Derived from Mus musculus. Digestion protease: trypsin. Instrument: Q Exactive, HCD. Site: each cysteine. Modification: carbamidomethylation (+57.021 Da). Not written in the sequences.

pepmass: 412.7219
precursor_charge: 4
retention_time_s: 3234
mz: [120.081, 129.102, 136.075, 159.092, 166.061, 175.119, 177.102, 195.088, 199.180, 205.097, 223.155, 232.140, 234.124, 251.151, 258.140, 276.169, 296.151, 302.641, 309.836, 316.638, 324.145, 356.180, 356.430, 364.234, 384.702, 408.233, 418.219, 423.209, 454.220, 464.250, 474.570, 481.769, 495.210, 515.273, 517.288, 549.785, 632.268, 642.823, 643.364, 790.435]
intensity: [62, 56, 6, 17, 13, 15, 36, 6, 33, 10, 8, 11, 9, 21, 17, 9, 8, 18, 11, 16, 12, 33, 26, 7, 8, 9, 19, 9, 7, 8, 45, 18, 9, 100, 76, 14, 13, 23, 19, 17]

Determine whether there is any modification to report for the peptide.
No, none to report.

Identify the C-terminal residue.
It is arginine (R).

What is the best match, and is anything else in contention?
- LLHWNGHFKPWGR [very strong]

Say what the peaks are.
120.08 imm. F
159.09 imm. W
175.12 y1
195.09 int. GH
199.18 a2
223.16 int. LH-CO
232.14 y2
251.15 int. LH
258.14 y4^2
276.17 int. FK
296.15 int. HW-CO
309.84 y7^3
324.15 int. HW
356.18 y11^4
356.43 y11^4 iso1
364.23 b3
418.22 y3
464.25 y7^2
474.57 y11^3
495.21 int. HWNG
515.27 y4
549.79 y9^2
642.82 y10^2
643.36 y5
790.44 y6